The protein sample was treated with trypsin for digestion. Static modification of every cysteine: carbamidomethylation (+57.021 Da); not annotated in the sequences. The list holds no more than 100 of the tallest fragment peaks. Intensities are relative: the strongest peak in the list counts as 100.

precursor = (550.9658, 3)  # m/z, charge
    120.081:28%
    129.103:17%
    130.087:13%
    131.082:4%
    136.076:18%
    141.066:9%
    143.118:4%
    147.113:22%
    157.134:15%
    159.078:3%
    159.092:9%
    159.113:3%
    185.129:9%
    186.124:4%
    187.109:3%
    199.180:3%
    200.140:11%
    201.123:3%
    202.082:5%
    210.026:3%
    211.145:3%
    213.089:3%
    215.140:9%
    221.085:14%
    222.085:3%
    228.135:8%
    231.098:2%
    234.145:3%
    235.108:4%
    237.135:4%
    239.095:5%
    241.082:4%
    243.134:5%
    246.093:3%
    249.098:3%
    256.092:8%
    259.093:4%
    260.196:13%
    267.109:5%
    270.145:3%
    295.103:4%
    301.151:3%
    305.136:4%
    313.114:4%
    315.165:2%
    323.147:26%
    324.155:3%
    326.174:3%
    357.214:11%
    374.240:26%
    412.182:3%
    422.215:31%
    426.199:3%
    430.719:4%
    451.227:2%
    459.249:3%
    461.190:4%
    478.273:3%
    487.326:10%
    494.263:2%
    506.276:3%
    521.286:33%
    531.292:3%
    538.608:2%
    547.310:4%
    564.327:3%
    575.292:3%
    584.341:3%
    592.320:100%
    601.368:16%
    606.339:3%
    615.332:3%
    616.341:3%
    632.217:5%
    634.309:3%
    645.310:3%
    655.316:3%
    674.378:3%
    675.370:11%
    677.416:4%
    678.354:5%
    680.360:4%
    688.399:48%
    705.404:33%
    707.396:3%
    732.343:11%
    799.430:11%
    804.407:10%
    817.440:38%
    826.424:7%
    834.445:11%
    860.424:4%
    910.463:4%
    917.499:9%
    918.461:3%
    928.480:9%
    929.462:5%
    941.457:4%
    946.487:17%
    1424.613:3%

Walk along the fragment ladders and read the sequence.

The 3+ precursor at m/z 550.9658 corresponds to a neutral mass of 1649.876 Da.

y ions read from the C-terminal end; the starting point is water plus a proton (19.018):
y1 147.113: +128.095 = K
y2 260.196: +113.083 = L/I
y3 374.240: +114.044 = N
y4 487.326: +113.086 = L/I
y5 601.368: +114.042 = N
y6 688.399: +87.031 = S
y7 817.440: +129.041 = E
y8 946.487: +129.047 = E
What is left from the last y ion to MH+: 704.40 = a stretch that the mass alone does not identify

In the b series, reading runs from the N-terminus and begins at a proton (1.007):
b(n) 323.147: +322.140 = a stretch that the mass alone does not identify
b(n) 422.215: +99.068 = V
b(n) 521.286: +99.071 = V
b(n) 592.320: +71.034 = A
b(n) 705.404: +113.084 = L/I
b(n) 834.445: +129.041 = E

These singly charged ions give only part of the sequence: (322.140 Da)VVALEESNLNLK. L is written for L/I.

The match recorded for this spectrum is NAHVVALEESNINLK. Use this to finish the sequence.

NAH weighs 322.139, for the gap of 322.140.
The whole peptide comes to 1649.874 Da, against 1649.876 measured.

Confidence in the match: 99%
Identified fragments:
ion	m/z
y1-H2O	129.103
y1-NH3	130.087
y1	147.113
int AL-CO	157.134
int AL	185.129
int NI-CO	200.140
int SN	202.082
int LE-CO	215.140
int NI	228.135
int EE-CO	231.098
int HV	237.135
int EE-H2O	241.082
int LE	243.134
int EE	259.093
y2	260.196
b3-H2O	305.136
int SNI	315.165
b3	323.147
y3-NH3	357.214
y3	374.240
b4	422.215
y4	487.326
b5	521.286
a6	564.327
b6-NH3	575.292
y5-NH3	584.341
b6	592.320
y5	601.368
y11-H2O 2+	606.339
y6	688.399
b7	705.404
y7-H2O	799.430
y7	817.440
b8	834.445
y8-H2O	928.480
y8-NH3	929.462
y8	946.487